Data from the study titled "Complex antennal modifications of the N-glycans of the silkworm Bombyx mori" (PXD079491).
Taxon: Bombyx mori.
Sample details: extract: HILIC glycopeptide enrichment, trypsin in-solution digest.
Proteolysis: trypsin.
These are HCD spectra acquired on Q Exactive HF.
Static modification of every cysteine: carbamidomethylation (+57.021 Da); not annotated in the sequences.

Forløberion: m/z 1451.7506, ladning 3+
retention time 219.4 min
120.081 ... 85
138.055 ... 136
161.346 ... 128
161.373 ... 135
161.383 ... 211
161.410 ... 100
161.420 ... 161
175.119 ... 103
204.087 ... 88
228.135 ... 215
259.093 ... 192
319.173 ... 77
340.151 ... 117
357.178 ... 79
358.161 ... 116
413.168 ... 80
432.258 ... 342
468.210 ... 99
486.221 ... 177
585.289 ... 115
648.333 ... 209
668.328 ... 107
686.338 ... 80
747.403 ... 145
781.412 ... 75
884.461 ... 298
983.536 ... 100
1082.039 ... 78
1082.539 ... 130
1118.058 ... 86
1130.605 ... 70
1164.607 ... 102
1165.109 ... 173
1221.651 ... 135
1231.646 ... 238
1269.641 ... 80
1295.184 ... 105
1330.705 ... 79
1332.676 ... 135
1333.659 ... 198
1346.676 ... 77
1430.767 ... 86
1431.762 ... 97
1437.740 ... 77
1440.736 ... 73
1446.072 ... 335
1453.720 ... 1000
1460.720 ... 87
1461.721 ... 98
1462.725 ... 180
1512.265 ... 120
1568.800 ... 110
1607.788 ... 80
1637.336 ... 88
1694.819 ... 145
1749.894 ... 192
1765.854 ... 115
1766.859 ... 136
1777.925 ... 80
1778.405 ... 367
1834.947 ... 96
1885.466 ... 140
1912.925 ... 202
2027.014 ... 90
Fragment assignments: 175.119 [y1], 319.173 [y3], 432.258 [y4], 648.333 [y6], 747.403 [y7], 884.461 [y8], 983.536 [y9], 1130.605 [y10], 1231.646 [y11], 1346.676 [y12], 1460.720 [y13], 1607.788 [y14], 1694.819 [y15], 1765.854 [y16], 1912.925 [y17], 1082.039 [y19^2], 259.093 [b2], 358.161 [b3], 486.221 [b4], 585.289 [b5], 686.338 [b6], 1430.767 [b13], 1164.607 [b22^2], 1453.720 [y27-NH3^2], 340.151 [b3-H2O], 468.210 [b4-H2O], 668.328 [b6-H2O], 781.412 [b7-H2O], 1446.072 [precursor-NH3^3], 228.135 [int VQ], 357.178 [int EVQ], 120.081 [immonium F], 1082.539 [y19^2 13C], 1165.109 [b22^2 13C], 1431.762 [b13 13C], 1461.721 [y13 13C], 1766.859 [y16 13C]
Match: EEVQVTLGPQHLVGETVFGVAHIFASFNDTFVHVTDLSGR (0.99)
Mods: none; Mass error: +10.0 ppm; Cleavages seen: 23 of 39; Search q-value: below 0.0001